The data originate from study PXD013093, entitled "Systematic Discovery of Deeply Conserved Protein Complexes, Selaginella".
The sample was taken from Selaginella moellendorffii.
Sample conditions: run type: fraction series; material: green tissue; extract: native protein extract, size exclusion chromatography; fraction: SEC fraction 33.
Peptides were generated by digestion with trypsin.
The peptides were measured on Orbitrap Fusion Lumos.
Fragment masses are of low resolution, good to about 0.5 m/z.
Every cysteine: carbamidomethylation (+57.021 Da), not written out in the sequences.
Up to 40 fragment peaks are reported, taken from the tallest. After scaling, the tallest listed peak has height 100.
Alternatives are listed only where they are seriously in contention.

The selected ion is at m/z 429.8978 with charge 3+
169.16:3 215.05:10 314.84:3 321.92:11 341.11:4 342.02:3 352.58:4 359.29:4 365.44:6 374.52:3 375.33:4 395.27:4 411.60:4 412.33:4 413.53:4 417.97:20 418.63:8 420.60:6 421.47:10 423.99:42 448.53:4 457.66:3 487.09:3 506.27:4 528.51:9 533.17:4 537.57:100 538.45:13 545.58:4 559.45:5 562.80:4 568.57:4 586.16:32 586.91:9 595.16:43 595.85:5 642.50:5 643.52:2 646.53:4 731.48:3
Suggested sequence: VDTDKSPGLVEK, probability 99%
Chemical formula: C55H94N14O21; Monoisotopic mass: 1286.6718 Da; Precursor error: -0.2 ppm; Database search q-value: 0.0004; Stretches of unproven order: D4-K5, G8-L9, V10-K12
Peak identities: 215.05 [b2], 321.92 [y6²⁺], 365.44 [y7²⁺], 375.33 [y3], 423.99 [parent-H2O³⁺], 487.09 [y9²⁺], 528.51 [y5-NH3 or y10-H2O²⁺], 537.57 [y10²⁺], 545.58 [y5], 559.45 [b5], 586.16 [y11-H2O²⁺], 595.16 [y11²⁺], 642.50 [y6], 643.52 [y6 13C], 646.53 [b6]